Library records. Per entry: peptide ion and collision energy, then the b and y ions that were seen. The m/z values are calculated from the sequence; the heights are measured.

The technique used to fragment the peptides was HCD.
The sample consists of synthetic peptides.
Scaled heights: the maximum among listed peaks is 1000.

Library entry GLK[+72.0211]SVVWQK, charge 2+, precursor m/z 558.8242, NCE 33
x=147.113 y=1000 <y1>
x=171.113 y=201 <b2>
x=275.171 y=126 <y2>
x=371.229 y=231 <b3>
x=458.261 y=48 <b4>
x=461.251 y=354 <y3>
x=473.771 y=87 <y7^2>
x=560.319 y=229 <y4>
x=659.388 y=115 <y5>
x=746.420 y=520 <y6>
x=946.536 y=220 <y7>
x=970.536 y=77 <b8>

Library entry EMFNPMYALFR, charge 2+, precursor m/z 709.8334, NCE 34
x=175.119 y=116 <y1>
x=261.090 y=205 <b2>
x=322.187 y=42 <y2>
x=408.159 y=22 <b3>
x=435.271 y=62 <y3>
x=449.236 y=102 <y7^2>
x=506.309 y=132 <y4>
x=669.372 y=234 <y5>
x=800.412 y=131 <y6>
x=897.465 y=1000 <y7>
x=1011.508 y=264 <y8>
x=1158.576 y=182 <y9>

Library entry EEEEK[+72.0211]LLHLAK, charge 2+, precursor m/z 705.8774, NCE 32
x=147.113 y=1000 <y1>
x=218.150 y=634 <y2>
x=259.092 y=812 <b2>
x=331.234 y=414 <y3>
x=388.135 y=218 <b3>
x=447.792 y=58 <y7^2>
x=468.293 y=705 <y4>
x=512.313 y=68 <y8^2>
x=517.178 y=22 <b4>
x=540.764 y=148 <b8^2>
x=581.377 y=481 <y5>
x=694.461 y=372 <y6>
x=717.294 y=74 <b5>
x=830.378 y=22 <b6>
x=894.577 y=544 <y7>
x=1023.620 y=149 <y8>
x=1080.521 y=162 <b8>
x=1152.662 y=104 <y9>
x=1193.605 y=72 <b9>
x=1264.642 y=126 <b10>

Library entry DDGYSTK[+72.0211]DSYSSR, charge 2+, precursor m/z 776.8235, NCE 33
x=175.119 y=160 <y1>
x=231.061 y=269 <b2>
x=262.151 y=63 <y2>
x=288.083 y=429 <b3>
x=349.183 y=132 <y3>
x=451.146 y=41 <b4>
x=457.714 y=28 <y7^2>
x=508.238 y=42 <y8^2>
x=512.246 y=87 <y4>
x=538.178 y=23 <b5>
x=599.278 y=361 <y5>
x=633.286 y=20 <y10^2>
x=714.305 y=421 <y6>
x=914.421 y=352 <y7>
x=1015.469 y=403 <y8>
x=1102.501 y=1000 <y9>
x=1265.564 y=52 <y10>
x=1322.586 y=36 <y11>

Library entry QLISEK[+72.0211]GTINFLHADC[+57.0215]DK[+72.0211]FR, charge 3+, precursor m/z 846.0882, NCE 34
x=175.119 y=665 <y1>
x=242.150 y=1000 <b2>
x=322.187 y=151 <y2>
x=355.234 y=480 <b3>
x=442.266 y=37 <b4>
x=522.303 y=925 <y3>
x=637.330 y=120 <y4>
x=883.420 y=97 <y14^2>

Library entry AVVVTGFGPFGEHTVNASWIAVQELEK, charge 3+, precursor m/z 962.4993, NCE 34
x=147.113 y=202 <y1>
x=171.113 y=1000 <b2>
x=270.181 y=833 <b3>
x=276.155 y=102 <y2>
x=369.250 y=121 <b4>
x=389.239 y=159 <y3>
x=470.297 y=64 <b5>
x=518.282 y=171 <y4>
x=646.341 y=244 <y5>
x=745.409 y=181 <y6>
x=816.446 y=391 <y7>
x=927.473 y=41 <y16^2>
x=929.530 y=170 <y8>
x=955.984 y=36 <y17^2>
x=1078.045 y=38 <y19^2>
x=1106.555 y=108 <y20^2>
x=1115.609 y=95 <y9>
x=1180.089 y=45 <y21^2>
x=1202.642 y=119 <y10>
x=1208.600 y=122 <y22^2>
x=1259.124 y=119 <y23^2>
x=1387.722 y=107 <y12>
x=1486.790 y=72 <y13>
x=1587.838 y=45 <y14>
x=1724.897 y=92 <y15>

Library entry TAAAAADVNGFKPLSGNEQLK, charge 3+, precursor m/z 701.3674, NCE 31
x=147.113 y=204 <y1>
x=173.092 y=1000 <b2>
x=244.129 y=521 <b3>
x=260.197 y=78 <y2>
x=315.166 y=162 <b4>
x=316.174 y=35 <y5^2>
x=388.201 y=8 <y7^2>
x=388.255 y=32 <y3>
x=493.269 y=30 <y9^2>
x=517.298 y=40 <y4>
x=557.317 y=48 <y10^2>
x=559.285 y=12 <b12^2>
x=630.851 y=4 <y11^2>
x=631.341 y=45 <y5>
x=659.362 y=57 <y12^2>
x=688.362 y=74 <y6>
x=716.383 y=122 <y13^2>
x=765.917 y=99 <y14^2>
x=775.394 y=81 <y7>
x=785.379 y=24 <b9>
x=823.431 y=132 <y15^2>
x=842.400 y=47 <b10>
x=858.949 y=305 <y16^2>
x=888.479 y=33 <y8>
x=894.468 y=356 <y17^2>
x=929.987 y=245 <y18^2>
x=965.505 y=284 <y19^2>
x=985.531 y=489 <y9>
x=989.469 y=3 <b11>
x=1001.024 y=23 <y20^2>
x=1113.626 y=126 <y10>
x=1260.695 y=13 <y11>
x=1317.716 y=48 <y12>
x=1414.733 y=17 <b15>
x=1431.759 y=63 <y13>
x=1530.828 y=15 <y14>
x=1714.839 y=3 <b18>
x=1716.891 y=3 <y16>

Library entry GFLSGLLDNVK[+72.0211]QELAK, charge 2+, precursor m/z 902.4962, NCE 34
x=147.113 y=461 <y1>
x=205.097 y=797 <b2>
x=218.150 y=490 <y2>
x=318.181 y=379 <b3>
x=331.234 y=432 <y3>
x=405.213 y=159 <b4>
x=460.277 y=443 <y4>
x=462.235 y=412 <b5>
x=575.319 y=147 <b6>
x=588.335 y=412 <y5>
x=788.451 y=1000 <y6>
x=887.520 y=177 <y7>
x=1001.563 y=454 <y8>
x=1116.589 y=917 <y9>
x=1229.674 y=898 <y10>
x=1342.758 y=194 <y11>
x=1399.779 y=402 <y12>
x=1486.811 y=428 <y13>

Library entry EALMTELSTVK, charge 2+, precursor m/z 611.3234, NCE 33
x=147.113 y=195 <y1>
x=201.087 y=500 <b2>
x=246.181 y=72 <y2>
x=314.171 y=172 <b3>
x=347.229 y=101 <y3>
x=434.261 y=175 <y4>
x=454.742 y=13 <y8^2>
x=547.345 y=230 <y5>
x=676.388 y=261 <y6>
x=777.435 y=1000 <y7>
x=908.476 y=595 <y8>
x=1021.560 y=209 <y9>

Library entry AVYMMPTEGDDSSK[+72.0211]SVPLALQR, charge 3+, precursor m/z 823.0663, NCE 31
x=171.113 y=89 <b2>
x=175.119 y=174 <y1>
x=303.178 y=8 <y2>
x=334.176 y=369 <b3>
x=349.221 y=62 <y6^2>
x=398.756 y=9 <y7^2>
x=416.262 y=30 <y3>
x=442.272 y=6 <y8^2>
x=465.217 y=154 <b4>
x=487.299 y=97 <y4>
x=542.330 y=11 <y9^2>
x=585.846 y=13 <y10^2>
x=596.257 y=56 <b5>
x=600.383 y=20 <y5>
x=629.362 y=4 <y11^2>
x=693.310 y=4 <b6>
x=697.436 y=1000 <y6>
x=744.389 y=24 <y13^2>
x=794.358 y=30 <b7>
x=796.504 y=55 <y7>
x=883.536 y=180 <y8>
x=887.945 y=3 <y16^2>
x=936.471 y=56 <y17^2>
x=980.422 y=7 <b9>
x=1083.652 y=18 <y9>
x=1170.684 y=8 <y10>
x=1210.475 y=11 <b11>
x=1257.716 y=29 <y11>
x=1372.743 y=19 <y12>
x=1384.540 y=10 <b13>
x=1671.688 y=3 <b15>

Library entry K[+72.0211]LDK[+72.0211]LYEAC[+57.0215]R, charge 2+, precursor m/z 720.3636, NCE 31
x=175.119 y=726 <y1>
x=314.207 y=535 <b2>
x=429.234 y=1000 <b3>
x=535.229 y=20 <y4>
x=629.350 y=324 <b4>
x=742.435 y=98 <b5>
x=811.377 y=8 <y6>
x=1105.578 y=38 <b8>

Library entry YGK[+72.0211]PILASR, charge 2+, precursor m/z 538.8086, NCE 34
x=175.119 y=109 <y1>
x=221.092 y=31 <b2>
x=262.151 y=13 <y2>
x=328.708 y=47 <y6^2>
x=333.188 y=41 <y3>
x=421.208 y=309 <b3>
x=428.766 y=46 <y7^2>
x=446.272 y=91 <y4>
x=559.356 y=49 <y5>
x=631.345 y=6 <b5>
x=656.409 y=1000 <y6>
x=856.525 y=40 <y7>
x=913.547 y=100 <y8>